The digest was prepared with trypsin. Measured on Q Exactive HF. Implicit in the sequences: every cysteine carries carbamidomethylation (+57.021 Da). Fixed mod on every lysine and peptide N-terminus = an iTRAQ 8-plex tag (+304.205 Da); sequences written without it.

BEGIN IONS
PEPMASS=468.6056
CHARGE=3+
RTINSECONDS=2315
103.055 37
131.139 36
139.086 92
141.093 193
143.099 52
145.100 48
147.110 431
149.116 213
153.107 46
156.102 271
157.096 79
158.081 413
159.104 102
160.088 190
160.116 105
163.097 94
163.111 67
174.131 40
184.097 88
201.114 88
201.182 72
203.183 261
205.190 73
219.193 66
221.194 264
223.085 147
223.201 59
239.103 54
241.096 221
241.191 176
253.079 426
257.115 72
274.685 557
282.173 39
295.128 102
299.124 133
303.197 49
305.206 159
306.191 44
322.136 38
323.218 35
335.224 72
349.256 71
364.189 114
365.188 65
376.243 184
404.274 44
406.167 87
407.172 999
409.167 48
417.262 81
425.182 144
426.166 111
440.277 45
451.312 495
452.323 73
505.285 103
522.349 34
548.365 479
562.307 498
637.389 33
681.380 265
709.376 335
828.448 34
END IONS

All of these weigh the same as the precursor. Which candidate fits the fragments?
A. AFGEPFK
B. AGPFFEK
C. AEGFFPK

Choice C, AEGFFPK.

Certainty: near certain
Peak assignments: 274.69 -> y2(2+), 305.21 -> cleaved tag, 376.24 -> b1, 451.31 -> y1, 505.29 -> b2, 548.37 -> y2, 562.31 -> b3, 681.38 -> a4, 709.38 -> b4